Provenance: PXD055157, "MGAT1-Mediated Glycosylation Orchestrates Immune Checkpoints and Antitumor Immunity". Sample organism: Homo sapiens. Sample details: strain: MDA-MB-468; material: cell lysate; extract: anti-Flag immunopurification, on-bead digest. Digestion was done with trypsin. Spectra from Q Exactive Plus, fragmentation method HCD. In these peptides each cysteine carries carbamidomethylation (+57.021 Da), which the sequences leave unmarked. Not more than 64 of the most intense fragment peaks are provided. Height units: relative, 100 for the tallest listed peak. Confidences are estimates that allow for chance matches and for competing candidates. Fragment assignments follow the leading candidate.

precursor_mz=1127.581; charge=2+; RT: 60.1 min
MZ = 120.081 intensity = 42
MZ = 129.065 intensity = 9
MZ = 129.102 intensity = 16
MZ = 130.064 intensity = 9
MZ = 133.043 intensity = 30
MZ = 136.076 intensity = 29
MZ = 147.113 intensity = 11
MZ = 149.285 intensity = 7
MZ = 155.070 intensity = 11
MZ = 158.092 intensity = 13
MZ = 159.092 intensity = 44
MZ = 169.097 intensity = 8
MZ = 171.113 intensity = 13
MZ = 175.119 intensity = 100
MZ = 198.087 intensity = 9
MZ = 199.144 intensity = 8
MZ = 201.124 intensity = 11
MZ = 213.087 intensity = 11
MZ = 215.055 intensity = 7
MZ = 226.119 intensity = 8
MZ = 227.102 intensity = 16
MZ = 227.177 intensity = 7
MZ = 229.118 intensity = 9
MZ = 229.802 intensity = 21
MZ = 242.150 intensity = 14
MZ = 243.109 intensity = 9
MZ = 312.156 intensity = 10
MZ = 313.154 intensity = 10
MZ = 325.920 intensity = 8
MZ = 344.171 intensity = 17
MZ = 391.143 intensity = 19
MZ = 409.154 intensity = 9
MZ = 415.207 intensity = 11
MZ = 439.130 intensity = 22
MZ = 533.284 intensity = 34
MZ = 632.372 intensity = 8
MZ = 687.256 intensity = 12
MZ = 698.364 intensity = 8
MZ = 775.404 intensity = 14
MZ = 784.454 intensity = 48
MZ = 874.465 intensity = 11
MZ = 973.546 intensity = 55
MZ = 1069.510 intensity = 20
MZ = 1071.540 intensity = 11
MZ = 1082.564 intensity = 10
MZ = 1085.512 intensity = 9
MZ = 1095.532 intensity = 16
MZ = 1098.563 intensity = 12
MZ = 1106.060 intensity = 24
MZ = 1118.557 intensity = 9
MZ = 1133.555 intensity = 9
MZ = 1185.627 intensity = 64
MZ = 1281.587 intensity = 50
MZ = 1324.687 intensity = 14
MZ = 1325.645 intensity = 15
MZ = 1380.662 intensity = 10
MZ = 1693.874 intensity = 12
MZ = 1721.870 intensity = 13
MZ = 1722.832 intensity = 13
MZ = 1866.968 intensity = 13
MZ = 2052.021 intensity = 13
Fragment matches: 120.081 immonium F | 133.043 immonium C(cam) | 136.076 immonium Y | 158.092 y1-NH3 | 159.092 immonium W | 175.119 y1 | 199.144 internal VV | 201.124 internal DL-CO | 213.087 internal PD | 227.177 internal LL | 229.118 internal DL | 312.156 internal PDV | 344.171 y2-NH3 | 391.143 b3-H2O | 409.154 b3 | 415.207 y3-NH3 | 439.130 internal CYD | 533.284 y4 | 687.256 b5 | 775.404 y6 | 784.454 y13^2 | 874.465 y7 | 973.546 y8 | 1069.510 b8 | 1071.540 y9-NH3 | 1118.557 parent-H2O^2 | 1185.627 y10 | 1281.587 b10 | 1324.687 y11-NH3 | 1380.662 b11 | 1721.870 b14
Peptide: FTCYDLLRPDVVLETAWR
Posterior probability: 0.90
Lower-ranked matches: none found
Elemental formula: C103H156N26O29S; Theoretical neutral mass: 2253.1252 Da; Bonds covered: 8 of 17; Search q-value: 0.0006; Protein: Clathrin heavy chain 1 (CLTC, Q00610); Peptide ends: one end was not made by the enzyme; Stretches of unproven order: F1-C3, Y4-D5, L6-R8, P9-D10, L13-E14, T15-W17